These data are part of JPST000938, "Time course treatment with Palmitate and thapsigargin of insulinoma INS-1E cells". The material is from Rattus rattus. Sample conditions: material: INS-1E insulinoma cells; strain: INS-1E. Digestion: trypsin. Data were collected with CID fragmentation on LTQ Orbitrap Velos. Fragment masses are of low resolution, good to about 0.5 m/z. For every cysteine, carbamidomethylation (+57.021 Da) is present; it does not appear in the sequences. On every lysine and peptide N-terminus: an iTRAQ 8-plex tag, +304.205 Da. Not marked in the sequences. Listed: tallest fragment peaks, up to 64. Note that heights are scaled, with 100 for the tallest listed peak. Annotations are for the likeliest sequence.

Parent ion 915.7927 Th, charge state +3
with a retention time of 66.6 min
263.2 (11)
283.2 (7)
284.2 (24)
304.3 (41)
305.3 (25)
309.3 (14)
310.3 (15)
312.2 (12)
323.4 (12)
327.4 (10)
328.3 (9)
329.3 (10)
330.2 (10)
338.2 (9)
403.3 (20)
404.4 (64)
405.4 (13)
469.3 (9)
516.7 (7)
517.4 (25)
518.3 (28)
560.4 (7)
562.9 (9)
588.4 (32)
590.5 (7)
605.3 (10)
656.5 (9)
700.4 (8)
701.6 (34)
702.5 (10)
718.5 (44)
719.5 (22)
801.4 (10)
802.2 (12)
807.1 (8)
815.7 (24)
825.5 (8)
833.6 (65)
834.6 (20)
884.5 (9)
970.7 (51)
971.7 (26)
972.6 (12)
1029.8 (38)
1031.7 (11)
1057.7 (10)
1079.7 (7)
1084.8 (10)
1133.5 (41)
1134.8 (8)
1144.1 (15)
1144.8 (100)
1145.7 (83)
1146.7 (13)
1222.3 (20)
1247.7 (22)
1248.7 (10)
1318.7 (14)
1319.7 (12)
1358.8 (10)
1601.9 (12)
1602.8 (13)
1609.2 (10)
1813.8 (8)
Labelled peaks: 304.3 [y2 +ER], 403.3 [y3 +V], 518.3 [y4 +D], 605.3 [y5 +S], 718.5 [y6 +I], 833.6 [y7 +D], 970.7 [y8 +H], 1133.5 [y9 +Y], 1247.7 [y10 +N], 1318.7 [y11 +A], 1601.9 [y14 +PDA], 801.4 [y14++], 1079.7 [y19++], 404.4 [b1 +V], 517.4 [b2 +I], 588.4 [b3 +A], 701.6 [b4 +I], 815.7 [b5 +N], 1029.8 [b7 +VD], 1144.8 [b8 +D], 807.1 [b13++], 700.4 [y6-H2O], 1813.8 [y16-H2O], 560.4 [a3], 405.4 [b1 iso1], 702.5 [b4 iso1], 719.5 [y6 iso1], 834.6 [y7 iso1], 971.7 [y8 iso1], 1145.7 [b8 iso1], 1248.7 [y10 iso1], 1319.7 [y11 iso1], 1602.8 [y14 iso1]
Interpretation: VIAINVDDPDAANYHDISDVER
Reliability: 99%
Mods: only the fixed ones; Chemical formula: C111[13C]7H185N32[15N]O42; Error: +0.1 ppm; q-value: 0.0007; Neutral mass: 2744.356 Da